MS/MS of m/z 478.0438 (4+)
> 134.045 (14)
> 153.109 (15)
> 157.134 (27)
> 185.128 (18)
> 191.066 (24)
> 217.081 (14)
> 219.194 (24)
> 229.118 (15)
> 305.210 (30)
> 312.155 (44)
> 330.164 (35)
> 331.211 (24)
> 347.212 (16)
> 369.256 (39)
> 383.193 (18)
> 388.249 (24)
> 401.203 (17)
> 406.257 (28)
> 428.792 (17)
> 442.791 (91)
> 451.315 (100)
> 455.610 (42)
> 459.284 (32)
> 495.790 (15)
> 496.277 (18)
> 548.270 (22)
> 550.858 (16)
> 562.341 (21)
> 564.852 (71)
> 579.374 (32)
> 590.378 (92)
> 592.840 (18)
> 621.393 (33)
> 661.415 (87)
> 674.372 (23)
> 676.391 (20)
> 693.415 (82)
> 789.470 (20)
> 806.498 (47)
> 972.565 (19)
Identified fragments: 451.32 -> y1 +K(+304.21), 579.37 -> y2 +Q, 693.42 -> y3 +N, 347.21 -> y3 2+, 806.50 -> y4 +I, 406.26 -> b1 +(+304.21)-T, 590.38 -> b3 +AI, 661.42 -> b4 +A, 562.34 -> y2-NH3, 676.39 -> y3-NH3, 789.47 -> y4-NH3, 459.28 -> b2-H2O, 972.57 -> b7-H2O, 157.13 -> internal-AI-CO, 185.13 -> internal-AI, 217.08 -> internal-DT, 229.12 -> internal-ID, 312.16 -> internal-IDT-H2O, 330.16 -> internal-IDT, 401.20 -> internal-AIDT, 305.21 -> cleaved tag
Possible peptides:
1. (+304.21)-TAIAIDTIINQK(+304.21) (99%)
Elemental formula: C71[13C]14H149N21[15N]2O25
Theoretical neutral mass: 1908.1505 Da
Precursor error: -2.3 ppm
Matched intensity: 59%
Neutral mass: 1908.146 Da
Order not fixed by the main ion series: A2-I3, I5-I8

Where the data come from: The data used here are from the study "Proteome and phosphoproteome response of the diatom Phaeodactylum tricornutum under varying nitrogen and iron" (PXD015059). Organism of origin: Phaeodactylum tricornutum. Experimental condition: material: cells. The digestion used trypsin. Spectrometer: LTQ Orbitrap Velos.